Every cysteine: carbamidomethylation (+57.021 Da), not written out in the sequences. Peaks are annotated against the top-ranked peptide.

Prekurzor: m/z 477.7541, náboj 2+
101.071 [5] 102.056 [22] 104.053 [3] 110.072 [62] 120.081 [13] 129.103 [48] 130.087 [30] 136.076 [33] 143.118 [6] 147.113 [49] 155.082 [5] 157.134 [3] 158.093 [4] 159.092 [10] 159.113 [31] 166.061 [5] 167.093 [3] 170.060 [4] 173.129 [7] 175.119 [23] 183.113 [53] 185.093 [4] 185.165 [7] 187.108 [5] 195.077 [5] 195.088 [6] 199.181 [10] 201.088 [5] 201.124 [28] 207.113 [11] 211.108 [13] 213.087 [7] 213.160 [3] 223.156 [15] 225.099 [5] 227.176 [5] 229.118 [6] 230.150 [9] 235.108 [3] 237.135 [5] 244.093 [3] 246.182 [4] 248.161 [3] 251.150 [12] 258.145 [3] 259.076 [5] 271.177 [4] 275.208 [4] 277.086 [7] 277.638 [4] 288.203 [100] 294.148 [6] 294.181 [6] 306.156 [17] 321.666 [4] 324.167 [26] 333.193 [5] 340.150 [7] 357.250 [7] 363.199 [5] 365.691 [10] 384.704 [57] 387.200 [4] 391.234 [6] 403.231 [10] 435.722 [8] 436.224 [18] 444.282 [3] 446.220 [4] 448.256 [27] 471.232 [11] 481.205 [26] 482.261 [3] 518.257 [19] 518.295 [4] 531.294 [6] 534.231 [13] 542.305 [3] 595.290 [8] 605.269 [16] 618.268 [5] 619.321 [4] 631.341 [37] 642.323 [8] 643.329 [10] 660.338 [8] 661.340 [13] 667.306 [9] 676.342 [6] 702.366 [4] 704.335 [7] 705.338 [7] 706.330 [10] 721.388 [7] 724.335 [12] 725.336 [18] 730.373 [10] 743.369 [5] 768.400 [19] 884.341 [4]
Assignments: y1 (175.12); y2 (288.20); y3 (403.23); y4 (518.26); y5 (631.34); y6 (768.40); y6^2 (384.70); b2 (187.11); b3 (324.17); b6 (667.31); y1-17 (158.09); y2-17 (271.18); b3-18 (306.16); a2 (159.11); internal HIDD (481.21); imm. H (110.07)
Suggested sequence: SVHIDDLR
Conf.: 0.99
Modifications: none
Formula: C40H67N13O14
Error: +0.6 ppm
Backbone bonds with an ion: 6 of 7
Protein: E3 ubiquitin-protein ligase RNF213 (Rnf213, E9Q555)
Position in protein: 3398-3405
Observed mass: 953.494 Da
Residues the ladder does not order: S1-V2
Probably co-isolated: EVEM(ox)GPFK, 2+, precursor 476.73. Ions: y1 (147.11); b2 (229.12); y2 (294.18); y3 (391.23); y4 (448.26); y5 (595.29); y6 (724.34)

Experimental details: This one is from Mus musculus. The study maps proteins near the Toxoplasma gondii parasitophorous vacuole membrane in infected mouse bone marrow-derived dendritic cells primed in different ways (unprimed, Pam3CSK4, IFN gamma, IFN gamma plus Pam3CSK4). Vacuole membrane regions or GBP2-positive vacuole regions were photo-biotinylated by AutoSTOMP, enriched and identified by label-free proteomics. Only one run is deposited here. Sample details: strain: T. gondii ME49 expressing GFP and luciferase; material: bone marrow-derived dendritic cells; treatment: Toxoplasma gondii infection; time: 2 h post-infection. Proteolysis was carried out with trypsin. Instrument: Q Exactive HF, HCD.